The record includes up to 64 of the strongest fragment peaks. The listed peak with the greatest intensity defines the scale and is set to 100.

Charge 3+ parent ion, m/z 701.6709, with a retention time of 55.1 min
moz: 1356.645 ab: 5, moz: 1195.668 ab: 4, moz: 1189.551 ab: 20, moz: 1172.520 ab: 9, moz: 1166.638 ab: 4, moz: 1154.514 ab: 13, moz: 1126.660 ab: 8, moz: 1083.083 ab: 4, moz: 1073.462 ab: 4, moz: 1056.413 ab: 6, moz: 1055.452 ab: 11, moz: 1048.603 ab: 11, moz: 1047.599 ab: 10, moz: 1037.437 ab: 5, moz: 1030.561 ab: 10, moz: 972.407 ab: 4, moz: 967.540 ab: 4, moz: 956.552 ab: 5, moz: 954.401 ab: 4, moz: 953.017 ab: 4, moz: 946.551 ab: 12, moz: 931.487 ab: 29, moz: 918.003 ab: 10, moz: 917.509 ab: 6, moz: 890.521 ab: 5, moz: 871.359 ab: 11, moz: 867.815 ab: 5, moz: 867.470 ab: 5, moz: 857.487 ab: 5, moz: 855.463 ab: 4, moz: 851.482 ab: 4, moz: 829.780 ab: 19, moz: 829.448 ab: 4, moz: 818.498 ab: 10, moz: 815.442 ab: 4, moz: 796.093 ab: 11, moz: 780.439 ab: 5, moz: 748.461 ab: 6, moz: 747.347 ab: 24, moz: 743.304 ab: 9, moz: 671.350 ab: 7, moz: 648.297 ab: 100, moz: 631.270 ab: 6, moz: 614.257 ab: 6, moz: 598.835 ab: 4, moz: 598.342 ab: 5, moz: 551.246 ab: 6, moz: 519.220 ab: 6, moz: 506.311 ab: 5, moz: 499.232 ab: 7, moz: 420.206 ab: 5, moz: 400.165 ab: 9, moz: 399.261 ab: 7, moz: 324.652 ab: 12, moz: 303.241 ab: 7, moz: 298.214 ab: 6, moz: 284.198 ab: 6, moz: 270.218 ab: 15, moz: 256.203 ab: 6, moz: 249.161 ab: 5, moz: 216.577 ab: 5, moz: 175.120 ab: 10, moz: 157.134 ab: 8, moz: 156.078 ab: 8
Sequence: DFHVDEQTTVK(prop)VPMMNR, probability 0.90
Molecular formula: C90H143N25O29S2
Calculated mass: 2101.9925 Da
Error: -0.8 ppm
Cleavages seen: 13 of 16
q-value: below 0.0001
Stretches of unproven order: D1-H3, M15-N16
Peak identities: 175.120 y1, 256.203 int(VK(prop)-CO), 284.198 int(VK(prop)), 324.652 y5(2+), 400.165 b3, 420.206 y3, 499.232 b4, 551.246 y4, 614.257 b5, 631.270 y5-NH3, 648.297 y5, 743.304 b6, 871.359 b7, 931.487 y7, 954.401 b8-H2O, 972.407 b8, 1030.561 y8, 1055.452 b9-H2O, 1073.462 b9, 1154.514 b10-H2O, 1172.520 b10, 1356.645 b11

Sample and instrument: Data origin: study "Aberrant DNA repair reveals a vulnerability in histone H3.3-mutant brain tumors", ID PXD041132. Derived from Homo sapiens. Sample conditions: strain: U2OS; material: cells (histone gel bands from total extract). Protein cleavage by trypsin. The mass spectrometer used was Q Exactive HF, with HCD as the fragmentation method.